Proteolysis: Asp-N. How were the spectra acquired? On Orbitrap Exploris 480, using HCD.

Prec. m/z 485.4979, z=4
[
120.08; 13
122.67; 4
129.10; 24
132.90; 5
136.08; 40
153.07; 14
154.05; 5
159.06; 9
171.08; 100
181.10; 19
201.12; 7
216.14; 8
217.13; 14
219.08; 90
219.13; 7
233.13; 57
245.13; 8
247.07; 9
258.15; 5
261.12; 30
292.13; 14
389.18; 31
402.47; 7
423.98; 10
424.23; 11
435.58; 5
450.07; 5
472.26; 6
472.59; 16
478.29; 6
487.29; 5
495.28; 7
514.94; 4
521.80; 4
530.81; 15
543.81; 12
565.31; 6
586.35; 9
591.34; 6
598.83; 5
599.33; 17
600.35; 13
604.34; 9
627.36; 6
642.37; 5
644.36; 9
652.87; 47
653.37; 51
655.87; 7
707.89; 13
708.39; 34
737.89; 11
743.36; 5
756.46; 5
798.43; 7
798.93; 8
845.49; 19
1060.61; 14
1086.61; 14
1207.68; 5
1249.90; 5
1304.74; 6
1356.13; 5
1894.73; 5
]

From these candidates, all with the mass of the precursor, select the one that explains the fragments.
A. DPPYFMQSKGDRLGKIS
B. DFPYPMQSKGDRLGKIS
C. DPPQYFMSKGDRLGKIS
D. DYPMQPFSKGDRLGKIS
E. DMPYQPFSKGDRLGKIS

Best fit: E

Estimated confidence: secure, 99%
Fragment assignments: 219.08 a2; 653.37 y12²⁺ 13C; 652.87 y12²⁺; 136.08 imm(Y); 708.39 y13-NH3²⁺; 389.18 int. PYQ; 845.49 y8; 530.81 y10²⁺; 1060.61 y10; 707.89 y13-H2O²⁺; 120.08 imm(F); 424.23 y15⁴⁺ 13C; 423.98 y15⁴⁺; 247.07 b2; 604.34 y11²⁺; 798.93 y14²⁺ 13C; 798.43 y14²⁺; 219.13 y2; 201.12 y2-H2O; 1304.74 y12; 478.29 y9-H2O²⁺; 435.58 y12³⁺; 487.29 y9²⁺; 1207.68 y11; 521.80 y10-H2O²⁺